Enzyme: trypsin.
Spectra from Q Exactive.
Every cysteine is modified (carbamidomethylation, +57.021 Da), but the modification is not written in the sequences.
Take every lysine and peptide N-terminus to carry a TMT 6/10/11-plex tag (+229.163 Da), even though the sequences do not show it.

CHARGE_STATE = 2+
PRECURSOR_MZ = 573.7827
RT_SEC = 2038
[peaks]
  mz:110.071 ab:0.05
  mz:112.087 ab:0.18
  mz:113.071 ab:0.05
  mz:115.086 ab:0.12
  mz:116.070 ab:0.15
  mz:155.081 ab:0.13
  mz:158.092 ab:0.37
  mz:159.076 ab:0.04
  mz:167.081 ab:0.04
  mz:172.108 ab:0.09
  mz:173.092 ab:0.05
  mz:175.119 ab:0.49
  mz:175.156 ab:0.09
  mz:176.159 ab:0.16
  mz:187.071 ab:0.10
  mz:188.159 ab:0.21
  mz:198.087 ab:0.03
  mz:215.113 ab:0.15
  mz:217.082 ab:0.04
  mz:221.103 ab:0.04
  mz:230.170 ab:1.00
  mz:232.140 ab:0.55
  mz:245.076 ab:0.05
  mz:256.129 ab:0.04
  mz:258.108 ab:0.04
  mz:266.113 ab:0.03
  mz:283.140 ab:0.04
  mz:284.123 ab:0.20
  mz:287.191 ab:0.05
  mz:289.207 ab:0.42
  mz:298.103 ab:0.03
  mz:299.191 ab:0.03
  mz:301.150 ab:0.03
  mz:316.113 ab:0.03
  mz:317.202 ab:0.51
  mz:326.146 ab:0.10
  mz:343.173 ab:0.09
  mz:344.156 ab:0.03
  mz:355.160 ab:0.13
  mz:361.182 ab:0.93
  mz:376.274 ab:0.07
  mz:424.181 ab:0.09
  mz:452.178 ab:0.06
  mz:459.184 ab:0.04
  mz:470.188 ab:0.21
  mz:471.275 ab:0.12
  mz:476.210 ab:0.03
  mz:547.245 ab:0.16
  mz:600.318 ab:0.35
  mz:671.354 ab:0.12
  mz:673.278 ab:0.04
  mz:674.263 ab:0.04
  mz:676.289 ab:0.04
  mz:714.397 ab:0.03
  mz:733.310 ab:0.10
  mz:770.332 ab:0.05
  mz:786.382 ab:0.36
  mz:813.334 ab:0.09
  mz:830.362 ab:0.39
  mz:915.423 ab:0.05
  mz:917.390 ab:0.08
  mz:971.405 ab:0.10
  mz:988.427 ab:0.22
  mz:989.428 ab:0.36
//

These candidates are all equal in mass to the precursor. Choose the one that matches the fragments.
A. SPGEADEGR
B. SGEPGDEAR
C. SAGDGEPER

A = SPGEADEGR. Tally of matched b and y ions: 14 for A, 5 for B and 3 for C.

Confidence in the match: high, 99%
Assigned peaks: imm R-17 at 112.087, internal PG at 155.081, y1-17 at 158.092, internal GE-28 at 159.076, y1 at 175.119, internal GE at 187.071, y2-17 at 215.113, internal DE-28 at 217.082, whole tag at 230.170, y2 at 232.140, internal DE at 245.076, internal GEA at 258.108, internal PGE-18 at 266.113, internal PGE at 284.123, a1 at 289.207, internal EAD-18 at 298.103, internal EAD at 316.113, b1 at 317.202, y3-18 at 343.173, y3-17 at 344.156, internal PGEA at 355.160, y3 at 361.182, y4-17 at 459.184, internal PGEAD at 470.188, b3 at 471.275, y4 at 476.210, y5 at 547.245, b4 at 600.318, b5 at 671.354, y6 at 676.289, y7 at 733.310, b6 at 786.382, y8-17 at 813.334, y8 at 830.362, b7 at 915.423